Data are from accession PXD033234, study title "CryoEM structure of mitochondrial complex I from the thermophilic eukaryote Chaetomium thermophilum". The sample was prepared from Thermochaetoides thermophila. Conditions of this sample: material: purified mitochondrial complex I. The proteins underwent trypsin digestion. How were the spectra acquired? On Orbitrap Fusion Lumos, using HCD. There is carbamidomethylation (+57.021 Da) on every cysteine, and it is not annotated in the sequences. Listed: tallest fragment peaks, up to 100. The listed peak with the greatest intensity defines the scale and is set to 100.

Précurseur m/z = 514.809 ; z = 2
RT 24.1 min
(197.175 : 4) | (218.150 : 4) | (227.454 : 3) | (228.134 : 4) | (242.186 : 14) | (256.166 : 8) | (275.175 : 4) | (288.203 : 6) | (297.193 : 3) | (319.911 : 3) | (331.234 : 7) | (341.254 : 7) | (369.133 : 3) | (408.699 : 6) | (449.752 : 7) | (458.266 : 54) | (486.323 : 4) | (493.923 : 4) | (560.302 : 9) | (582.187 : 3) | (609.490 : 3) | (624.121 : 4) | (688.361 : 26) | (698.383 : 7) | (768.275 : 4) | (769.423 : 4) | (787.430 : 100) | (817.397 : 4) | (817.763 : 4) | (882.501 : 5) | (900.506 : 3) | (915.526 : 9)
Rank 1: IKVQNDLAK - almost certain
Mods: none
Formula: C45H81N13O14
Calculated monoisotopic mass: 1027.6026 Da
Matched intensity: 77%
Bond coverage: 7 of 8
Protein's organism: Chaetomium thermophilum
Measured neutral mass: 1027.603 Da
Order not fixed by the main ion series: N5-D6
Peak identities: 218.15 y2; 228.13 int(VQ); 242.19 b2; 331.23 y3; 341.25 b3; 449.75 y8-NH3++; 458.27 y8++; 560.30 y5; 688.36 y6; 698.38 b6; 769.42 y7-H2O; 787.43 y7; 882.50 b8; 915.53 y8